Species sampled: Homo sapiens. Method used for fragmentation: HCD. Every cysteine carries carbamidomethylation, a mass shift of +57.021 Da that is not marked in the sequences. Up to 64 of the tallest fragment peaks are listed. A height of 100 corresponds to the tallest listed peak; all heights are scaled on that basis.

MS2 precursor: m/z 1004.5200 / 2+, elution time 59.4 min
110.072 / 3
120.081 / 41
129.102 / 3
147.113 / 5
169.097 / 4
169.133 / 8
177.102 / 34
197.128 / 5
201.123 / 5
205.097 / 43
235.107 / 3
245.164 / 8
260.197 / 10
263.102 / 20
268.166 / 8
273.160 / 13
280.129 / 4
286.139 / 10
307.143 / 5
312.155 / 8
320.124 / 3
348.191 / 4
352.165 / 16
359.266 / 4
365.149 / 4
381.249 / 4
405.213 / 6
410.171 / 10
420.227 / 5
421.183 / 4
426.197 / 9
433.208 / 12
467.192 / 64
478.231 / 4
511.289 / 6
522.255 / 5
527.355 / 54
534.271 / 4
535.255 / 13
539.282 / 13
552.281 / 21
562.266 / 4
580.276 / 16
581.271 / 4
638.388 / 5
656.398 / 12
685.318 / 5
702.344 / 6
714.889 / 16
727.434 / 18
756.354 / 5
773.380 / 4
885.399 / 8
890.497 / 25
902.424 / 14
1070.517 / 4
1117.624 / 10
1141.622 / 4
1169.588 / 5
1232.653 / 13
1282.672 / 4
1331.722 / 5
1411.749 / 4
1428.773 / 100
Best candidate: GFFDIPVDNLYAEPAVLK [firm]
Formula: C96H142N20O27 | Error: -4.9 ppm | Taxon: Homo sapiens | Neutral mass: 2007.025 Da | Order not shown by the fragments: G1-F2, N9-L10, P14-A15
Fragment matches: 147.113 is y1+; 260.197 is y2+; 359.266 is y3+; 527.355 is y5+; 656.398 is y6+; 727.434 is y7+; 890.497 is y8+; 1117.624 is y10+; 1232.653 is y11+; 1331.722 is y12+; 1428.773 is y13+; 714.889 is y13++; 205.097 is b2+; 352.165 is b3+; 467.192 is b4+; 580.276 is b5+; 129.102 is y1-H2O+; 638.388 is y6-H2O+; 1411.749 is y13-NH3+; 562.266 is b5-H2O+; 177.102 is a2+; 552.281 is a5+; 169.097 is int(PA); 169.133 is int(PV-CO); 197.128 is int(PV); 235.107 is int(YA); 263.102 is int(FD); 268.166 is int(PAV); 312.155 is int(PVD); 348.191 is int(LYA); 381.249 is int(PAVL); 410.171 is int(FFD); 426.197 is int(PVDN); 539.282 is int(PVDNL); 702.344 is int(PVDNLY); 120.081 is immonium F